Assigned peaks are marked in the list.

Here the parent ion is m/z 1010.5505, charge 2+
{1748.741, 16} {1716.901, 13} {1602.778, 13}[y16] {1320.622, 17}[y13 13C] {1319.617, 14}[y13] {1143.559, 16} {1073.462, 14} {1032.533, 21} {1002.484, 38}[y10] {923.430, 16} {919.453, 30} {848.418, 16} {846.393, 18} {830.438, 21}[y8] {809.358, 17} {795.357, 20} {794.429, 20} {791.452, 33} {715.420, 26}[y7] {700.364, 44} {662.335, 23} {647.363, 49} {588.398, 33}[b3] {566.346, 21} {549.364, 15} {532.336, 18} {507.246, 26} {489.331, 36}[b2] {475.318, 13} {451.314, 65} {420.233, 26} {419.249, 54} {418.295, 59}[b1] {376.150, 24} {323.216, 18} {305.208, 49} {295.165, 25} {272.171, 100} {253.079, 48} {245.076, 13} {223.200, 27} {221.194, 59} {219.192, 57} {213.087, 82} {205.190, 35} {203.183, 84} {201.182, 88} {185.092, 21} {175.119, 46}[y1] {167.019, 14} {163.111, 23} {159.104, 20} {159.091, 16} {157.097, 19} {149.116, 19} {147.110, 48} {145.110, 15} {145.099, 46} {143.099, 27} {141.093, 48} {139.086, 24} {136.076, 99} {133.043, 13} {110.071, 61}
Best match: [iTRAQ8plex]-IAVITTN[Deamidated]GN[Deamidated]DIGVEAAR
Certainty: 0.80

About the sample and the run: The sample under study is from Penaeus vannamei. Sample details: material: hepatopancreas; treatment: white spot syndrome virus infection; time: 12 h post infection. Peptides were produced with trypsin as the protease. What were the spectra measured on? Q Exactive HF.